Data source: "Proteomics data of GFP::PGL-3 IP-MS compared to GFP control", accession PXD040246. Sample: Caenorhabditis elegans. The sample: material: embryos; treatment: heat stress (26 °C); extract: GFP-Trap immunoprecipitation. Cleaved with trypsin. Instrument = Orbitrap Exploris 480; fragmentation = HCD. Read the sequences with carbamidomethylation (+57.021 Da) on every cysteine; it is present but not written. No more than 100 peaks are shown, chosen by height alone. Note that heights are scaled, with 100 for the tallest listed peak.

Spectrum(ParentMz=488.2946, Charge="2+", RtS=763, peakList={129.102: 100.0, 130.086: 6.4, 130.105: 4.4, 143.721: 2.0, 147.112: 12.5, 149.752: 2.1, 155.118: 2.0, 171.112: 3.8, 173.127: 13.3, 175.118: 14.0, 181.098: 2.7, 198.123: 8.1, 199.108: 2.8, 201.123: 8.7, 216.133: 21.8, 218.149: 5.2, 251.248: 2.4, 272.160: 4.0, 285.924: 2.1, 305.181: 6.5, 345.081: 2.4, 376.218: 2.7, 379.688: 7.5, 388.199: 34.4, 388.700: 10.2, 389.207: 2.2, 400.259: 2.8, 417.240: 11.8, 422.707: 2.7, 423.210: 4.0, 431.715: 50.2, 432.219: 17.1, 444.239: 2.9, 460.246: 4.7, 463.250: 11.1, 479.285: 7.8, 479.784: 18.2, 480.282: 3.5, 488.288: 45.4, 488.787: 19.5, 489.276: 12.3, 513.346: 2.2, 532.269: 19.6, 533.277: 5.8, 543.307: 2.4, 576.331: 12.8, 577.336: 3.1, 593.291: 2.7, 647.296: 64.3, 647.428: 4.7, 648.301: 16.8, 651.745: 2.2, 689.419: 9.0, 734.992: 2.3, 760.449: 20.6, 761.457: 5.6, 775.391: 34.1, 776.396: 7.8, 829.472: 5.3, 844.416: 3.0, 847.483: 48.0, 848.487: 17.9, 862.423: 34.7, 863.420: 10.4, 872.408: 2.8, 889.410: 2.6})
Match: KSALISASAK
Match probability: 99%
Modifications: none
Error: -1.4 ppm
Explained intensity: 42%
Bond coverage: 9 of 9
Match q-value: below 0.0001
Organism: Caenorhabditis elegans
Measured neutral mass: 974.575 Da
Order not shown by the fragments: none
Identified fragments: 129.102 y1-H2O, 130.086 y1-NH3, 130.105 y1-H2O isotope, 147.112 y1, 198.123 b2-H2O, 199.108 b2-NH3, 201.123 y2-NH3, 216.133 b2, 218.149 y2, 272.160 int SAL, 305.181 y3, 376.218 y4, 400.259 b4, 463.250 y5, 479.285 parent-H2O²⁺, 479.784 parent-NH3²⁺, 480.282 parent-NH3²⁺ isotope, 576.331 y6, 577.336 y6 isotope, 689.419 y7, 760.449 y8, 761.457 y8 isotope, 829.472 b9, 847.483 y9, 848.487 y9 isotope